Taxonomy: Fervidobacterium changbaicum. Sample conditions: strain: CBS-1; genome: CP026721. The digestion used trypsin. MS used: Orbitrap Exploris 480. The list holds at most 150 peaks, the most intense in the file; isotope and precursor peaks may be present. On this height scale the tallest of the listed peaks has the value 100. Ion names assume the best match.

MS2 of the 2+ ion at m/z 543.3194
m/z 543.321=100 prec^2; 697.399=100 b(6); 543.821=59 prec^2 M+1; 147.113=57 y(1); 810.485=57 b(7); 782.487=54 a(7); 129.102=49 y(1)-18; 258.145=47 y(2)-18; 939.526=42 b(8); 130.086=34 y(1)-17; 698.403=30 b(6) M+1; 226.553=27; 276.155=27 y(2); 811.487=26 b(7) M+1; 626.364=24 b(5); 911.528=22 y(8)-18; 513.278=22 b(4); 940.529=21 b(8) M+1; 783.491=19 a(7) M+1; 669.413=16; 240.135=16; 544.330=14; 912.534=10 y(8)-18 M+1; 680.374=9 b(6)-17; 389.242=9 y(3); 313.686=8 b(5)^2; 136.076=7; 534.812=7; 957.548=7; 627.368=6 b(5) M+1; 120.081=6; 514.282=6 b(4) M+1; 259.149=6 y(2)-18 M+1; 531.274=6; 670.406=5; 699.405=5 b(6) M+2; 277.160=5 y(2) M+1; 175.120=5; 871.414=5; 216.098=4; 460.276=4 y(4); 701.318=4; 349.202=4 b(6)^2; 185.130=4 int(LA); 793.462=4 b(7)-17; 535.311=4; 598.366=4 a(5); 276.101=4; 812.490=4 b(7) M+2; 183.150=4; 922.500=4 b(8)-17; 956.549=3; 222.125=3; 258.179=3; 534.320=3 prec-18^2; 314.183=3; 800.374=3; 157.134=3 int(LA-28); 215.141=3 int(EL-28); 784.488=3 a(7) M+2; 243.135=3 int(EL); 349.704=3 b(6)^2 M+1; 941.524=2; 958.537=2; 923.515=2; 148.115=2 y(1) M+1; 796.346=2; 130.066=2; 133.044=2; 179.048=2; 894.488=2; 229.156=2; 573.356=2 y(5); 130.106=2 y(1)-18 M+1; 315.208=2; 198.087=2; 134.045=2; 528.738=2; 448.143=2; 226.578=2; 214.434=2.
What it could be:
* RLNELAIEK: almost certain, 99%
Molecular formula: C47H84N14O15
Mass error: +0.2 ppm
Matched intensity: 83%
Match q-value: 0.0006
Source protein: LuxR family transcriptional regulator (CBS1_07530, A0ABX5QSV3)
Residues: 672-680
Observed mass: 1084.624 Da
Residues whose order the peaks leave open: R1-E4